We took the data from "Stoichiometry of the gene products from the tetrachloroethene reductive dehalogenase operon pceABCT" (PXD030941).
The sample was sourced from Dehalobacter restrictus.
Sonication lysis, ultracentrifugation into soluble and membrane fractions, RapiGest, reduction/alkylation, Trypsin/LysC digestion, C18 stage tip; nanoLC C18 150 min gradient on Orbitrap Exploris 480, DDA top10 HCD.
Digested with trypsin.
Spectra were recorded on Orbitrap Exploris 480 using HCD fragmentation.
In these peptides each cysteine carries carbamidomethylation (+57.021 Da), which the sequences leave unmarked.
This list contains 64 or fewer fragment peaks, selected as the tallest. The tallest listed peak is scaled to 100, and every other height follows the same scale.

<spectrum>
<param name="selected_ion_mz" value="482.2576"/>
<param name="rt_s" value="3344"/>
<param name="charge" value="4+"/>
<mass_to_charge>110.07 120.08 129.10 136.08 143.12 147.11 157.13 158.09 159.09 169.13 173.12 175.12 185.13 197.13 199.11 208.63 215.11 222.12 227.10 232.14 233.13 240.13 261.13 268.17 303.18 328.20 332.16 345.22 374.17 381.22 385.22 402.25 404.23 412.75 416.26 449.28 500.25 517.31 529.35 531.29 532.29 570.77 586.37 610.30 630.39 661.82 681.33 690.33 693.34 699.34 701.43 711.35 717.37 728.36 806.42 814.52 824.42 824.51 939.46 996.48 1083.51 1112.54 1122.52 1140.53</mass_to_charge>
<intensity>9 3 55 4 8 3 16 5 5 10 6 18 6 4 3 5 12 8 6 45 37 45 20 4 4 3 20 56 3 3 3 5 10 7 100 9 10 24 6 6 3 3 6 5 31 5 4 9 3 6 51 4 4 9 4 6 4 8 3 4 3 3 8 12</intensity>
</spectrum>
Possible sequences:
  EKPEFVHTLN(deam)GSGLAIGR	leaning
Precursor neutral mass: 1925.001 Da
Ion assignments: {"175.12": "y1+", "232.14": "y2+", "345.22": "y3+", "173.12": "y3++", "416.26": "y4+", "208.63": "y4++", "529.35": "y5+", "586.37": "y6+", "699.34": "b13++", "158.09": "y1-NH3+", "215.11": "y2-NH3+", "328.20": "y3-NH3+", "240.13": "b2-H2O+", "532.29": "b9-H2O++", "661.82": "b12-H2O++", "690.33": "b13-H2O++", "157.13": "int LA-CO", "185.13": "int LA", "199.11": "int PE-CO", "227.10": "int PE", "374.17": "int PEF", "610.30": "int PEFVH", "711.35": "int PEFVHT", "110.07": "Imm-H", "120.08": "Imm-F"}